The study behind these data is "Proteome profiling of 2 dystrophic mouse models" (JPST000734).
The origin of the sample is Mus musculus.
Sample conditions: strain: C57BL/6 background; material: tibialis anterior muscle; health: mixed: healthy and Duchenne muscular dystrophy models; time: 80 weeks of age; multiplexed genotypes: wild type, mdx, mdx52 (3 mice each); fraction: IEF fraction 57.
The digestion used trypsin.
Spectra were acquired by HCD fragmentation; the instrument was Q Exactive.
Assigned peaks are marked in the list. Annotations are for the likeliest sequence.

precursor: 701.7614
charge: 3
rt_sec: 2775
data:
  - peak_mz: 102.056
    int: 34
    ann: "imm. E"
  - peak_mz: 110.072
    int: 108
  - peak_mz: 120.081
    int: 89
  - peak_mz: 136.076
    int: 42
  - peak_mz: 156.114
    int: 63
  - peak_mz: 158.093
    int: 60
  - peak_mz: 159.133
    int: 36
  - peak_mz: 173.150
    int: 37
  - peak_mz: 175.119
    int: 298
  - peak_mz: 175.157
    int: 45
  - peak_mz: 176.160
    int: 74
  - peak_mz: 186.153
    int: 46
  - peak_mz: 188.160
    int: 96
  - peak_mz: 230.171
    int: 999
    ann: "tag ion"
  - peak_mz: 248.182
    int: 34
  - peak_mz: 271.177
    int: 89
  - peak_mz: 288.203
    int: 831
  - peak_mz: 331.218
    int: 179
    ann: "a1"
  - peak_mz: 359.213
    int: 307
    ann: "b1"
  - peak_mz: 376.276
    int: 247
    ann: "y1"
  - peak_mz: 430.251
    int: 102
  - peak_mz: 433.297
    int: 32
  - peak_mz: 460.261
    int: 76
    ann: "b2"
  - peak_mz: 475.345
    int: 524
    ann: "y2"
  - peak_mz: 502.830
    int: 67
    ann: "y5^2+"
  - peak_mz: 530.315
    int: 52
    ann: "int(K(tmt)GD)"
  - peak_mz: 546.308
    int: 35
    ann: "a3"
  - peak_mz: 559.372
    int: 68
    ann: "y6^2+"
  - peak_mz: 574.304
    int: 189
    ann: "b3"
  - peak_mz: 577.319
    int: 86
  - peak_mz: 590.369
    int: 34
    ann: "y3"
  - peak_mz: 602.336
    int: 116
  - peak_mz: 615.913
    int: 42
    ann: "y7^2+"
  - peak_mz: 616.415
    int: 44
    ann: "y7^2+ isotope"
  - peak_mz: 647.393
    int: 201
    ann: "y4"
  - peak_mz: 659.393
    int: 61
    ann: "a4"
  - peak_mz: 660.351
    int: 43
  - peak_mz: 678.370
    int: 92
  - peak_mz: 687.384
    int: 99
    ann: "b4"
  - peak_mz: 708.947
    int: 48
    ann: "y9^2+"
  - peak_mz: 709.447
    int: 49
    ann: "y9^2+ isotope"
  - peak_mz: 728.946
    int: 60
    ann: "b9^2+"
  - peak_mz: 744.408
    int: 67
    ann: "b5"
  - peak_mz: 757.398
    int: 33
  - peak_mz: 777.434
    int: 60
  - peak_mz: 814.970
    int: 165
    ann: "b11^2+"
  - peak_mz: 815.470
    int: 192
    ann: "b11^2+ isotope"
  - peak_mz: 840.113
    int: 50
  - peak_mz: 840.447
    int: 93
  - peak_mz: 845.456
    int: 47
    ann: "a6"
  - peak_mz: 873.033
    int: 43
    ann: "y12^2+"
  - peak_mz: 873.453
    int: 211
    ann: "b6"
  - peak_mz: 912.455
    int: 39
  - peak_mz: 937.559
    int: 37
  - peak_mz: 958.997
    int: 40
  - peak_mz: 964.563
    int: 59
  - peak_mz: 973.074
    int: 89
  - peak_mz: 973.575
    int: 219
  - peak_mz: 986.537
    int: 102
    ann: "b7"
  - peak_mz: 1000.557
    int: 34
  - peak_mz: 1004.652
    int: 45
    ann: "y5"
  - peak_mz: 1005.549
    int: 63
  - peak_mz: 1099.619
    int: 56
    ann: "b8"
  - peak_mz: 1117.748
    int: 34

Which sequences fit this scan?
(tmt)-ETNLGEIIK(tmt)GDVK(tmt) (confident, 99%)

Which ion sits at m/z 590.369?
The signal at m/z 590.369 corresponds to y3, namely the last 3 residues (DVK), charge 1+.